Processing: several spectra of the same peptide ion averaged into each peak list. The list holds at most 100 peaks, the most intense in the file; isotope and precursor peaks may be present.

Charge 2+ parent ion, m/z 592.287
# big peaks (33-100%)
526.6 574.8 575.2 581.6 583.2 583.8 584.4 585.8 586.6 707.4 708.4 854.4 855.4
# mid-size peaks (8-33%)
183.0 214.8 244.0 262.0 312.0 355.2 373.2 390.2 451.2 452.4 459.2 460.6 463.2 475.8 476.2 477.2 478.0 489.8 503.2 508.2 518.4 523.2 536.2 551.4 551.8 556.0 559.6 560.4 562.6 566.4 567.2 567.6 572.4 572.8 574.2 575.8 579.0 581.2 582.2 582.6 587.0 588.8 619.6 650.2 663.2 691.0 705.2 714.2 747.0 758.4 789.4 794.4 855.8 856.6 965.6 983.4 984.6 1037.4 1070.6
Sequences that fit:
- LSEFGM[Oxidation]IQDK (near certain)
Calculated mass: 1182.5591 Da
Cleavages seen: 9 of 9
Order not fixed by the main ion series: none
Ion assignments: y6 = 707.4 | y7 = 854.4 | p-H2O^2 = 583.2 | y6 M+1 = 708.4 | y7 M+1 = 855.4 | y8 = 983.4 | y4 = 503.2 | y3 = 390.2 | y2 = 262.0 | b9 = 1037.4 | y8 M+1 = 984.6 | y9 = 1070.6 | y5 = 650.2 | b4 = 477.2 | b7 = 794.4 | b2-H2O = 183.0 | b4-H2O = 459.2 | b6-H2O = 663.2

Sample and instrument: Sample source (organism): Danio rerio. Fragmentation used: CID. Fragment tolerance: 0.5 m/z.